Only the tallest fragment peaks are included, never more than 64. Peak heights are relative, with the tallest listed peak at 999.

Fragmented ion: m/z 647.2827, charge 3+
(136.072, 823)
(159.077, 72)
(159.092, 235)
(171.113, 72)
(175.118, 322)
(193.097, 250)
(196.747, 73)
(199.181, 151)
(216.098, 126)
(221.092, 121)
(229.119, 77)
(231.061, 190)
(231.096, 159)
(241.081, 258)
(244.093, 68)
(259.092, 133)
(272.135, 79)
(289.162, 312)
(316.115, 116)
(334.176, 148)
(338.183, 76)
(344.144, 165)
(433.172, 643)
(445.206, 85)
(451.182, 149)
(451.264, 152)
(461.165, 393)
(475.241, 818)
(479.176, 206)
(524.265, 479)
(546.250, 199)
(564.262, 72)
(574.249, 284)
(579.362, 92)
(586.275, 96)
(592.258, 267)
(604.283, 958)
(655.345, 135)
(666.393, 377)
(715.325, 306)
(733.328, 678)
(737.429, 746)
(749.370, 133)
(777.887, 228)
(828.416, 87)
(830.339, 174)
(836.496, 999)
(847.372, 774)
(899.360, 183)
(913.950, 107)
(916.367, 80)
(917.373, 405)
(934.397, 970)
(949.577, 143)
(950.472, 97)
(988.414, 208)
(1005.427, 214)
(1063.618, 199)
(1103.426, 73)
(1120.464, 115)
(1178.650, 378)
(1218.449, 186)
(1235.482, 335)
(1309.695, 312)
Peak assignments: y1 (175.118); y2 (289.162); y3 (475.241); y4 (604.283); y5 (733.328); y6 (847.372); y7 (934.397); y8 (1005.427); y9 (1120.464); y10 (1235.482); b2 (259.092); b3 (316.115); b4 (479.176); b5 (592.258); y2-17 (272.135); y4-18 (586.275); y5-18 (715.325); y6-17 (830.339); y9-17 (1103.426); y10-17 (1218.449); b2-18 (241.081); b4-18 (461.165); b5-18 (574.249); b8-18 (917.373); b9-18 (988.414); a2 (231.096); a4 (451.182); a5 (564.262); int(AS) (159.077); int(GY-28) (193.097); int(NE-28) (216.098); int(GY) (221.092); int(LD) (229.119); int(DD) (231.061); int(NE) (244.093); int(GYI) (334.176); int(LDD) (344.144); imm W (159.092)
Sequence: EEGYILDDASNEEWNR
Confidence in the match: firm
Could also be: none found
Chemical formula: C82H118N22O33; Calculated mass: 1938.8232 Da; Matched intensity: 60%; Order taken from the database: none

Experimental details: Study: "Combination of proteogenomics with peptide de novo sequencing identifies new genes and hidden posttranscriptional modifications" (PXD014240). Material from Sordaria macrospora was analysed. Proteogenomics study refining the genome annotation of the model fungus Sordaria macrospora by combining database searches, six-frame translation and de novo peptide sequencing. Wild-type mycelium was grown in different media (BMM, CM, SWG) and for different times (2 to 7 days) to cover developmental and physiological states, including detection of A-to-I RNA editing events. Experimental condition: strain: R19027 (wild type); genotype: wild type; genome: PRJNA391581; material: mycelium; time: 7 days; medium: BMM liquid medium; method: trypsin digestion, pH 8. Enzyme used for proteolysis: trypsin.